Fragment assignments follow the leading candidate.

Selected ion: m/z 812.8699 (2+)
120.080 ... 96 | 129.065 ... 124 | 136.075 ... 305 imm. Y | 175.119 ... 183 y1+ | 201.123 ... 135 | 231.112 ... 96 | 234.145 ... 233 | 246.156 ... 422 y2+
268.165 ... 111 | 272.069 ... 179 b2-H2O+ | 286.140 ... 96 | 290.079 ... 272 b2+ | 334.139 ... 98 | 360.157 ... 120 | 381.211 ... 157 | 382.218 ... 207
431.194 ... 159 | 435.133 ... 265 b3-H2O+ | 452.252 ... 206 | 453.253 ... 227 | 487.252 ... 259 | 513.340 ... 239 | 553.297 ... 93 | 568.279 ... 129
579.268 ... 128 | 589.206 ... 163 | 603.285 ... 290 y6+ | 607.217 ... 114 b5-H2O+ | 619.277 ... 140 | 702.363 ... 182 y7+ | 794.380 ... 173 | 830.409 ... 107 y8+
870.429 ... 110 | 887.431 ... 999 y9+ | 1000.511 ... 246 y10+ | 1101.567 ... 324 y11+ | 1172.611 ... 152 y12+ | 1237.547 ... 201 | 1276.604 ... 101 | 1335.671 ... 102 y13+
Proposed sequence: EC[Carbamidomethyl]YATIGQVGNADAR 99%
Modified residues: carbamidomethylation on C2; Chemical formula: C66H105N21O25S; Precursor mass error: -3.6 ppm; Bonds covered: 10 of 14; Precursor neutral mass: 1623.725 Da

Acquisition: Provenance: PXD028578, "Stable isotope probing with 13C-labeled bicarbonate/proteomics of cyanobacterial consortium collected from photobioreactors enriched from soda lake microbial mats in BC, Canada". Conditions of this sample: organism: cyanobacterial consortium (Candidatus Phormidium alkaliphilum with heterotrophic bacteria); material: cell pellet; treatment: 13C-bicarbonate (2% 13C); setting: stirred photobioreactor, 16:8 h light:dark. Digestion was done with trypsin. The instrument was Q Exactive, and the fragmentation method was HCD.